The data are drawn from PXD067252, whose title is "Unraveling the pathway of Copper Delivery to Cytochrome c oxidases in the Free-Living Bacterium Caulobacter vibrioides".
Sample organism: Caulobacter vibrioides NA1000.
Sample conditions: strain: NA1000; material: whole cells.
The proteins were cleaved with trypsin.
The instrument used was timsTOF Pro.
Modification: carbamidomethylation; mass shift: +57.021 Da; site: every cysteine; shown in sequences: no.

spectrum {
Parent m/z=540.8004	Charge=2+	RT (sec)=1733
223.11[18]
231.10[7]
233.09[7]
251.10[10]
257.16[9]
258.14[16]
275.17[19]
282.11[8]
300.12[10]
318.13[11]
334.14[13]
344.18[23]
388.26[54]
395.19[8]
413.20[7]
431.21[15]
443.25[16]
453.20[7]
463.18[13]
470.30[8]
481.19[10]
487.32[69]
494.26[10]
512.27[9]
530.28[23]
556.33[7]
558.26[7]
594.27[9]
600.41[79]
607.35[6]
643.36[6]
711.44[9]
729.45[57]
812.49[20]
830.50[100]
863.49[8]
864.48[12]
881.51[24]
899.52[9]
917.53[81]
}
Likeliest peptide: YSTEIVLQK
Probability correct: 99%
Intensity explained: 84%; Cleavages seen: 7 of 8; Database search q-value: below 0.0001; From protein: Single-stranded DNA-binding protein (ssb, Q9A894); Protein positions: 98-106; Species: Caulobacter vibrioides; Neutral mass: 1079.586 Da
Labelled peaks:
275.17 y2
388.26 y3
487.32 y4
600.41 y5
729.45 y6
830.50 y7
917.53 y8
251.10 b2
481.19 b4
594.27 b5
257.16 y2-H2O
258.14 y2-NH3
470.30 y4-NH3
711.44 y6-H2O
812.49 y7-H2O
899.52 y8-H2O
233.09 b2-H2O
334.14 b3-H2O
463.18 b4-H2O
223.11 a2
453.20 a4
231.10 int. TE
300.12 int. STE-H2O
318.13 int. STE
344.18 int. TEI
431.21 int. STEI
443.25 int. TEIV